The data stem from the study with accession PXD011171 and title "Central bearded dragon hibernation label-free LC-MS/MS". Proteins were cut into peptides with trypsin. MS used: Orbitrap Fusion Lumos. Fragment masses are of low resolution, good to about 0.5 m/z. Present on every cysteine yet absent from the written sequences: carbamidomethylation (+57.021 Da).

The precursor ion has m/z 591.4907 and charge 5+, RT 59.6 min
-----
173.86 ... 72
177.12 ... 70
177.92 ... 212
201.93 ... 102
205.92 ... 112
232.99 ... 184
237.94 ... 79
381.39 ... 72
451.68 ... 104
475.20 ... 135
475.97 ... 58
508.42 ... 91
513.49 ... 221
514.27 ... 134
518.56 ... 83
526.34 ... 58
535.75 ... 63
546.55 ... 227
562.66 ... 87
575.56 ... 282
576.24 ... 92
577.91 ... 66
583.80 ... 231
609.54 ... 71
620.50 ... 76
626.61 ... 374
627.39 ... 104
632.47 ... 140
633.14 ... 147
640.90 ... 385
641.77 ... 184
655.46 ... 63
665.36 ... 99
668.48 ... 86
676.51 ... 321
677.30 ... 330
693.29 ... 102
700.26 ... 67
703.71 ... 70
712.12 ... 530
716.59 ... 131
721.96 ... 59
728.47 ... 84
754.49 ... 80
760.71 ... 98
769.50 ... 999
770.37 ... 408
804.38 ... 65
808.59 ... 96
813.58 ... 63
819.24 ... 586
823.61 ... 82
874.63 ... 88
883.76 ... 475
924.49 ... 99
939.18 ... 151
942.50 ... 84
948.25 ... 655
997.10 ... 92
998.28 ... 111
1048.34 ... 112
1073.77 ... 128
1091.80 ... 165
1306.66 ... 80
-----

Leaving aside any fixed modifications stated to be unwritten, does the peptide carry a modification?
No, none to report.

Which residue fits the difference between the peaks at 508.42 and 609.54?
It works out to 101.12, which fits threonine (T) (residue mass 101.05).

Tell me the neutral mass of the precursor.
Subtract 1.00728 from the m/z and multiply the result by 5: 2952.417 Da.

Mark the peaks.
- a2, 177.12
- y13^3, 475.20
- b5, 508.42
- y14^3, 513.49
- y9^2, 518.56
- y15^3, 546.55
- y10^2, 575.56
- b6, 609.54
- y17^3, 632.47
- y11^2, 640.90
- y18^3, 665.36
- y12^2, 676.51
- y6-H2O or y19-H2O^3, 693.29
- y13^2, 712.12
- b7-H2O, 754.49
- y14^2, 769.50
- y7, 808.59
- y15^2, 819.24
- y16-H2O^2, 874.63
- y16^2, 883.76
- y17-H2O^2, 939.18
- b9-H2O, 942.50
- y17^2, 948.25
- y19^2, 1048.34
- b20^2, 1073.77
- y20^2, 1091.80

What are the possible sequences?
* GFGFVTYSTVEEVDAAMNARPHKVDGR 99%